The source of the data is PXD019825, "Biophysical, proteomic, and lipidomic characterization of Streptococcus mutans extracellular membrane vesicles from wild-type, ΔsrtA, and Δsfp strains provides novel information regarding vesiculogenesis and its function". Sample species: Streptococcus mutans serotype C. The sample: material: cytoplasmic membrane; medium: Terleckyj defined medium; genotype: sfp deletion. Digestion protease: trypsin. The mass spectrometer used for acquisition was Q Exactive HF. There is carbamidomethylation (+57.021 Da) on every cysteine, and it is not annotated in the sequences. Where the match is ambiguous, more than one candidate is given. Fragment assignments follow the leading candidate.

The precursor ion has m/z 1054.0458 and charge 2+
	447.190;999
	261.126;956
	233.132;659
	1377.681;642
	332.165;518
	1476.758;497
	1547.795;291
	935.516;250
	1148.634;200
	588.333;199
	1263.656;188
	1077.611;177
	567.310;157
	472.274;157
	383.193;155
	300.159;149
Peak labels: 588.333 y6, 935.516 y9 +FTV, 1077.611 y11 +AA, 1148.634 y12 +A, 1263.656 y13 +D, 1377.681 y14 +N, 1476.758 y15 +V, 1547.795 y16 +A, 261.126 b2 +M(+15.99)L, 332.165 b3 +A, 447.190 b4 +D, 383.193 b4-CH4SO, 567.310 b6-CH4SO, 233.132 a2
Proposed peptide: M(+15.99)LADLAVNDAAAFTVLADAAK
Confidence in the match: secure, 99%
PTMs: oxidation on M1
Elemental formula: C92H151N23O31S
Calculated monoisotopic mass: 2106.0667 Da
Backbone bonds with an ion: 11 of 20
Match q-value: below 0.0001